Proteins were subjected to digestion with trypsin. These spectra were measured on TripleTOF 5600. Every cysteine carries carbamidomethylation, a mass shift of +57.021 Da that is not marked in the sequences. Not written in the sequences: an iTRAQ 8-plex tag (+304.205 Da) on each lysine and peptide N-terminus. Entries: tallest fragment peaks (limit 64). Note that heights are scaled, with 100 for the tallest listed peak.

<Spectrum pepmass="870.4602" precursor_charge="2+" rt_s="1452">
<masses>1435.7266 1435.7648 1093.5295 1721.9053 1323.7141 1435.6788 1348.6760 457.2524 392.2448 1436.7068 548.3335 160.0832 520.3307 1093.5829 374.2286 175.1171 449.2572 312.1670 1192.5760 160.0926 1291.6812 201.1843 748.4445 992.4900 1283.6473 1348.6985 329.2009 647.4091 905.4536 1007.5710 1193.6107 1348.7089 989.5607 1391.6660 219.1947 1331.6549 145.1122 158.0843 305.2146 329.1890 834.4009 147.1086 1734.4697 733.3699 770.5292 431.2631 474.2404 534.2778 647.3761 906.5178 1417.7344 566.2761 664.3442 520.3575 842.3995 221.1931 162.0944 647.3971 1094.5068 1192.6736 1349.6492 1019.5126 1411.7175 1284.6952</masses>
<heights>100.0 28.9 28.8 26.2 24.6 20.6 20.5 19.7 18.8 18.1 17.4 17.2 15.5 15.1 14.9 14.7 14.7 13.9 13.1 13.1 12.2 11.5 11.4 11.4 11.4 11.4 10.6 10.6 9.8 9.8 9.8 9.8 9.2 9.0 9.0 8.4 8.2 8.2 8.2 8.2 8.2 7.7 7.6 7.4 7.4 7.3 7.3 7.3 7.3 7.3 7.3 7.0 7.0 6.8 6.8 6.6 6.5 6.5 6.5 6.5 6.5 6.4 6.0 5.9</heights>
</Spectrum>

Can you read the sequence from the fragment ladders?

Converting the precursor at m/z 870.4602 (2+) to neutral mass gives 1738.906 Da.

y series read C-terminus first; origin at water plus a proton (19.018):
y1 175.1171: +156.0993 = R
y3 329.1890: +154.0719 = a gap, perhaps G + P
y4 457.2524: +128.0634 = Q
y6 733.3699: +276.1175 = a gap, perhaps E + F
y7 834.4009: +101.0310 = T
y8 905.4536: +71.0527 = A
y9 992.4900: +87.0364 = S
y10 1093.5295: +101.0395 = T
y12 1291.6812: +198.1517 = a mass that would fit V + V
Delta mass, final y ion to intact peptide (MH+): 448.23 = an unresolved gap

b ladder, read from the N-terminal end, beginning with a proton (1.007):
b1 392.2448: +391.2375 = S with the terminal +304.21
b2 449.2572: +57.0124 = G
b3 548.3335: +99.0763 = V
b4 647.3971: +99.0636 = V
b5 748.4445: +101.0474 = T
b7 906.5178: +158.0733 = a gap, perhaps A + S, or G + T
b8 1007.5710: +101.0532 = T

What the steps support is SGVVTSAT{276.1175}Q{154.0719}R; they leave the rest open.

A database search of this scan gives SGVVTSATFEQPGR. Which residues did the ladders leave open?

276.1175 = FE (calculated 276.111)
154.0719 = PG (calculated 154.074)
Whole peptide: calculated 1738.916 Da, measured 1738.906.

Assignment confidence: confident, 99%
Peak annotations:
- 175.12: y1
- 329.19: y3
- 457.25: y4
- 733.37: y6
- 834.40: y7
- 905.45: y8
- 992.49: y9
- 1093.53: y10
- 1192.58: y11
- 1291.68: y12
- 1348.68: y13
- 392.24: b1
- 449.26: b2
- 548.33: b3
- 647.40: b4
- 748.44: b5
- 906.52: b7
- 1007.57: b8
- 1411.72: b11
- 312.17: y3-NH3
- 1331.65: y13-NH3
- 431.26: b2-H2O
- 989.56: b8-H2O
- 520.33: a3
- 305.21: whole tag